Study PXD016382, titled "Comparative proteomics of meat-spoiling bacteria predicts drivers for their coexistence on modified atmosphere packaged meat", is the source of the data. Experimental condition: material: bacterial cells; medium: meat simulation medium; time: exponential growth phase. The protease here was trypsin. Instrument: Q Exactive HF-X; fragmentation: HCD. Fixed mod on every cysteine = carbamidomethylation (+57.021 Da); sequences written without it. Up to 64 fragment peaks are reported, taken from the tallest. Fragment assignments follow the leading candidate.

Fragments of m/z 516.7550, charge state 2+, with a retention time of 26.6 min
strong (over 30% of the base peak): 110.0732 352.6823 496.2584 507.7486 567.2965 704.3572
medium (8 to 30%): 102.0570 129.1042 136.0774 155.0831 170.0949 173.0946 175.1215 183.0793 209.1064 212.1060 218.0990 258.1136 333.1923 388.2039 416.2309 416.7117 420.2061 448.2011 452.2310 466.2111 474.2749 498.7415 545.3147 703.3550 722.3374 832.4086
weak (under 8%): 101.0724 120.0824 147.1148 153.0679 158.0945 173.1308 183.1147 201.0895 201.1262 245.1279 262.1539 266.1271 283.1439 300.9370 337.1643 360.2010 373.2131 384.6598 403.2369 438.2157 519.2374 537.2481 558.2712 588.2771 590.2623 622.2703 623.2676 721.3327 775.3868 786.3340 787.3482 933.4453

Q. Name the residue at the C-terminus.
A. Arginine, written R.

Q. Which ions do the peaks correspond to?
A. 175.1215 (y1 +R), 262.1539 (y2 +S), 333.1923 (y3 +A), 496.2584 (y4 +Y), 567.2965 (y5 +A), 704.3572 (y6 +H), 352.6823 (y6 2+), 775.3868 (y7 +A), 388.2039 (y7 2+), 832.4086 (y8 +G), 416.7117 (y8 2+), 452.2310 (y9 2+ +A), 201.0895 (b2 +EA), 258.1136 (b3 +G), 466.2111 (b5 +AH), 537.2481 (b6 +A), 158.0945 (y1-NH3), 245.1279 (y2-NH3), 183.0793 (b2-H2O), 448.2011 (b5-H2O), 519.2374 (b6-H2O), 102.0570 (a1), 173.0946 (a2), 438.2157 (a5), 507.7486 (precursor-H2O 2+), 209.1064 (internal AH), 266.1271 (internal GAH), 337.1643 (internal AGAH), 110.0732 (imm. H), 136.0774 (imm. Y)

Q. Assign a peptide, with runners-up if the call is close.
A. EAGAHAYASR
Estimated confidence: 99%
Could also be: none found

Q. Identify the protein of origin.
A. 3-hydroxy-3-methylglutaryl coenzyme A reductase (CKN69_05810, A0A7Z8G4N7, Carnobacterium divergens), residues 287 to 296 (other genes whose proteins hold it: 2).

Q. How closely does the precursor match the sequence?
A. The computed m/z is 516.7465; the error is therefore +16.4 ppm.

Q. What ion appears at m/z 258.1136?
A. For m/z 258.1136, the assignment is b3: the first 3 residues (EAG), charge 1+.

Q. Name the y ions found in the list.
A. y1, y2, y3, y4, y5, y6, y7, y8 and y9.